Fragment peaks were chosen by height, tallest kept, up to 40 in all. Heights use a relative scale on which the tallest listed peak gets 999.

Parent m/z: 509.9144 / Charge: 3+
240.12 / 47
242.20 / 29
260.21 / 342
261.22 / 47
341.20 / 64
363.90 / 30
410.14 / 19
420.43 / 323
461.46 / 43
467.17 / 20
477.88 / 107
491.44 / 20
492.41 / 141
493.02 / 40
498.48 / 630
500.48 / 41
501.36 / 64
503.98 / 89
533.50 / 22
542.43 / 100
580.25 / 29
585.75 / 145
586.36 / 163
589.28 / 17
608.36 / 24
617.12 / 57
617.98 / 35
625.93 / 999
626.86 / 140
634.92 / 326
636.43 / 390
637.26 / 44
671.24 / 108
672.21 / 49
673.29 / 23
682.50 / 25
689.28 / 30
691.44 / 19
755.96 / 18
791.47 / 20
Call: QQTSEDIHVDDIK, probability 99%
Elemental formula: C63H102N18O26
Bonds covered: 8 of 12
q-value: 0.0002
From protein: Uncharacterized protein (KP509_30G063000, A0A8T2R315)
Position in protein: 893-905
Protein's organism: Ceratopteris richardii
Observed mass: 1526.721 Da
Order not shown by the fragments: V9-D11, I12-K13
Peaks accounted for:
240.12 / 47 [b(2)-17]
242.20 / 29 [y(2)-18]
260.21 / 342 [y(2)]
261.22 / 47 [unknown]
341.20 / 64 [b(3)-17]
363.90 / 30 [y(6)^2]
410.14 / 19 [unknown]
420.43 / 323 [y(7)^2]
461.46 / 43 [unknown]
467.17 / 20 [unknown]
477.88 / 107 [y(8)^2]
491.44 / 20 [unknown]
492.41 / 141 [unknown]
493.02 / 40 [unknown]
498.48 / 630 [unknown]
500.48 / 41 [unknown]
501.36 / 64 [unknown]
503.98 / 89 [precursor-18^3]
533.50 / 22 [unknown]
542.43 / 100 [y(9)^2]
580.25 / 29 [unknown]
585.75 / 145 [y(10)^2]
586.36 / 163 [unknown]
589.28 / 17 [y(5)]
608.36 / 24 [unknown]
617.12 / 57 [unknown]
617.98 / 35 [unknown]
625.93 / 999 [b(11)-18^2]
626.86 / 140 [unknown]
634.92 / 326 [b(11)^2]
636.43 / 390 [y(11)^2]
637.26 / 44 [unknown]
671.24 / 108 [b(6)-18]
672.21 / 49 [b(6)-18 M+1]
673.29 / 23 [unknown]
682.50 / 25 [unknown]
689.28 / 30 [b(6)]
691.44 / 19 [unknown]
755.96 / 18 [unknown]
791.47 / 20 [unknown]

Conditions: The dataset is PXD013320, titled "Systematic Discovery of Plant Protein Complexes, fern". Organism of origin: Ceratopteris richardii. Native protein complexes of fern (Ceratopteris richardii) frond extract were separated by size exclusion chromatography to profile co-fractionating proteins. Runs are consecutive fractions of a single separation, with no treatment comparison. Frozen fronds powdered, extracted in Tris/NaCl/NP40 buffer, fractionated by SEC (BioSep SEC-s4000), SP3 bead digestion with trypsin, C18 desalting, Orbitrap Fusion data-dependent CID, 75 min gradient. Sample conditions: run type: fraction series; material: frond extract; extract: native extract, size exclusion chromatography. Enzymatic digestion was performed using trypsin. Acquisition instrument: Orbitrap Fusion. Fragment m/z values are accurate only to about 0.5.